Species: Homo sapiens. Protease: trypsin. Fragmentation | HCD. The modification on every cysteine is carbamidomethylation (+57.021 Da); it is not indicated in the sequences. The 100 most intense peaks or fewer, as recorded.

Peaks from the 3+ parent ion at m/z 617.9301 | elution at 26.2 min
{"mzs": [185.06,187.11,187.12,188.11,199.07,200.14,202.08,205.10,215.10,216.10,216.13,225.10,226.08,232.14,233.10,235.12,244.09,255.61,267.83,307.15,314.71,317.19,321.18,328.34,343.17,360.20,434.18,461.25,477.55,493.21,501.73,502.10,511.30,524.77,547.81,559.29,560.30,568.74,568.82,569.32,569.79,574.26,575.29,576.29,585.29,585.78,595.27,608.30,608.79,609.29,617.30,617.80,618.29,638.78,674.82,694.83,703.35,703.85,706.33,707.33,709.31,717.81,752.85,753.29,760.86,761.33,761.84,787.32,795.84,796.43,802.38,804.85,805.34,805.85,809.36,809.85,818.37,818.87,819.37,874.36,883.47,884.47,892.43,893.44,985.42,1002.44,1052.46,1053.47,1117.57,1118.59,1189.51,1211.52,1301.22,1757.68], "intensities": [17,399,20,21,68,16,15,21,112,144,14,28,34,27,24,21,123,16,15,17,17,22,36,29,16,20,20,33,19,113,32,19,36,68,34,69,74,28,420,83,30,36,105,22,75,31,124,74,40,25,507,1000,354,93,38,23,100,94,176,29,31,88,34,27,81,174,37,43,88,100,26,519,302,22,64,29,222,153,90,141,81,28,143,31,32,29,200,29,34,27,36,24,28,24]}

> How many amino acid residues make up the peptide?
Number of residues: 17.

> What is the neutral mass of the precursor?
In daltons, 1850.768, from (m/z − 1.00728) × 3.

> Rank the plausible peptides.
NESSSASHCSVMNTGQR
Est. probability: 99%

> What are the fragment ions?
y3 +GQR (360.20), y4 +T (461.25), y5 +N (575.29), y6 +M (706.33), y8 +SV (892.43), y9 +C (1052.46), y10 +H (1189.51), y10^2 (595.27), y11^2 +S (638.78), y13^2 +SA (717.81), y14^2 +S (761.33), y15^2 +S (804.85), b2 +NE (244.09), y3-NH3 (343.17), y15-H2O^2 (795.84), b2-H2O (226.08), a2 (216.10), y6 M+1 (707.33), y15^2 M+1 (805.34), y8 M+1 (893.44)
Probable second peptide in the scan: DVDDGSGSPHSPHQLSSK (3+), giving b2 (215.10), y3 (321.18), y7 (796.43), y8 (883.47), y10 (1117.57)